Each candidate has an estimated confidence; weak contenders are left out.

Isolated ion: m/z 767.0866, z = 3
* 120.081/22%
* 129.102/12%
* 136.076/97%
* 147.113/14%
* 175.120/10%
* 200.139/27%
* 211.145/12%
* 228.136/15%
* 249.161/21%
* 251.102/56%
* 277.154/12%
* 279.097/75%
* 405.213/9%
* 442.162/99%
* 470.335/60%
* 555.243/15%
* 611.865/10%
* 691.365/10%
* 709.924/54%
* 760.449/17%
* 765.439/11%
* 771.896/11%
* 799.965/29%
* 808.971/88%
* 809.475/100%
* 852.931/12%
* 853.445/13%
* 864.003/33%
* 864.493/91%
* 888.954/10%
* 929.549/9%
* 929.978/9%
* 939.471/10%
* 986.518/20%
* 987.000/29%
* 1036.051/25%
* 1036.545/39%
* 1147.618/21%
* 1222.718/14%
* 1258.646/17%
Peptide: DYYIQPTPVGHTSASVIPLIK
Match confidence: 90%
Modifications: none
Calculated mass: 2298.2260 Da
Explained intensity: 75%
Bonds covered: 9 of 20
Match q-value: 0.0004
Observed mass: 2298.238 Da
Identified fragments: 129.10 (y1-H2O); 136.08 (immonium Y); 147.11 (y1); 211.15 (internal-IP); 249.16 (internal-YI-CO); 251.10 (a2); 277.15 (internal-YI); 279.10 (b2); 405.21 (internal-YIQ); 442.16 (b3); 470.34 (y4); 555.24 (b4); 611.87 (y12^2+); 709.92 (y14^2+); 760.45 (y15^2+); 799.97 (y16-H2O^2+); 808.97 (y16^2+); 809.48 (y16^2+ iso1); 864.00 (y17-H2O^2+); 864.49 (y17-NH3^2+); 929.55 (y18^2+); 1222.72 (y12)

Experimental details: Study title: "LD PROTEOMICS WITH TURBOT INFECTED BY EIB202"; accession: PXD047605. In terms of species, the sample is from Scophthalmus maximus. The sample: material: liver lipid droplets; time: 48 hours post-injection; treatment: PBS injection (control). The protease here was trypsin. Recorded with HCD fragmentation (instrument: Q Exactive HF).